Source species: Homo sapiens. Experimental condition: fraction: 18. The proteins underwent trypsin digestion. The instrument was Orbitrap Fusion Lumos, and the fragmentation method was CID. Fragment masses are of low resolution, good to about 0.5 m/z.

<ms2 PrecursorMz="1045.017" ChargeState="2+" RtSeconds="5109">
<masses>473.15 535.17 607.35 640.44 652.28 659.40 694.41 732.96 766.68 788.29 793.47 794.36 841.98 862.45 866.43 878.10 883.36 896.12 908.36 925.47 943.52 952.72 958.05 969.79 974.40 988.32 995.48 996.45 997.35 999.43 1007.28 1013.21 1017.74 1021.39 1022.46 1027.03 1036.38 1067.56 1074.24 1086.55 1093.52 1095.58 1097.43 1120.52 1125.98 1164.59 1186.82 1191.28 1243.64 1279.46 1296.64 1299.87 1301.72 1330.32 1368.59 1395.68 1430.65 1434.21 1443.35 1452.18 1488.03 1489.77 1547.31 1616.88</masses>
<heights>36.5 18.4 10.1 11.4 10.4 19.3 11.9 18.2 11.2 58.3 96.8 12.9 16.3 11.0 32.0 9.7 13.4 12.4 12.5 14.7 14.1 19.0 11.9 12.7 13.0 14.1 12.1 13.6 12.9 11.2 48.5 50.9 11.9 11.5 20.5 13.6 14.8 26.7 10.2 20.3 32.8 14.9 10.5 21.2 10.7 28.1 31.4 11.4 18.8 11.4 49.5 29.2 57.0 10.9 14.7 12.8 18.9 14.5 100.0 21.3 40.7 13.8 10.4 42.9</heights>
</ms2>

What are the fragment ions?
| m/z | ion |
|---|---|
| 607.35 | y5 |
| 694.41 | y6 |
| 793.47 | y7 |
| 1022.46 | y9 |
| 1093.52 | y10 |
| 1164.59 | y11 |
| 1301.72 | y12 |
| 1430.65 | y13 |
| 1616.88 | y14 |
| 866.43 | y15²⁺ |
| 473.15 | b2 |
| 659.40 | b3 |
| 788.29 | b4 |
| 925.47 | b5 |
| 996.45 | b6 |
| 1067.56 | b7 |
| 1296.64 | b9 |
| 1395.68 | b10 |
| 1279.46 | b9-NH3 |
| 908.36 | b5-NH3 or y8 |
| 794.36 | y7 M+1 |

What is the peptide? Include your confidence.
(tmt)-QDWEHAANDVSFATIR (99%)

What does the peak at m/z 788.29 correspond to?
m/z 788.29 is assigned as b4, that is, the first 4 residues (QDWE), charge 1+.

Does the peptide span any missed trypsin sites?
No, none.

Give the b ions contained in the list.
b2, b3, b4, b5, b6, b7, b9 and b10.